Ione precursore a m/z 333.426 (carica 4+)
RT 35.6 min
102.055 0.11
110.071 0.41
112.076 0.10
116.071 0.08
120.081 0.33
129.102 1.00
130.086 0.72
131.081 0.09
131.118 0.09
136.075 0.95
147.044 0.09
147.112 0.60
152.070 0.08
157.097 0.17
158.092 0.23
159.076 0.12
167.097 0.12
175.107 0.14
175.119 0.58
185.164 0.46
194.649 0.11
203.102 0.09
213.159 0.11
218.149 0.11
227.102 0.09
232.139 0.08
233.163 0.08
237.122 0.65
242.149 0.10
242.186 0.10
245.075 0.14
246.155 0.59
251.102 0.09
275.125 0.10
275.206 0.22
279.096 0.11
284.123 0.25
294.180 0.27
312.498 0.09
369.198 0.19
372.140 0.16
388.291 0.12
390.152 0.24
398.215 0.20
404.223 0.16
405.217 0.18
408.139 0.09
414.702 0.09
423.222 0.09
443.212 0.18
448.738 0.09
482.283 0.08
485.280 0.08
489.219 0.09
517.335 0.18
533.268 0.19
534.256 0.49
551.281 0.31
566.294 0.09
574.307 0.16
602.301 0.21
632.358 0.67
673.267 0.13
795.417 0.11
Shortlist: {"LVDHHPEGLSAR": 0.99}
Modified residues: none
Share of listed intensity explained: 27%
Cleavages seen: 7 of 11
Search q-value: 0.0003
Organism: Saccharomyces cerevisiae
Observed mass: 1329.675 Da
Residues whose order the peaks leave open: L1-V2, D3-H5, P6-E7
What each peak is: 102.055 imm. E | 110.071 imm. H | 158.092 y1-17 | 167.097 y3^2+ | 175.119 y1 | 185.164 a2 | 213.159 b2 | 246.155 y2 | 284.123 int PEG | 390.152 int DHH | 414.702 b7^2+ | 443.212 b8^2+ | 485.280 y5-18 | 489.219 int VDHH | 574.307 a5 | 602.301 b5

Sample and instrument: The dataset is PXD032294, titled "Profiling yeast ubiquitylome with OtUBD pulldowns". Sampled organism(s): Saccharomyces cerevisiae. Protease used: trypsin. The spectra were recorded on Q Exactive.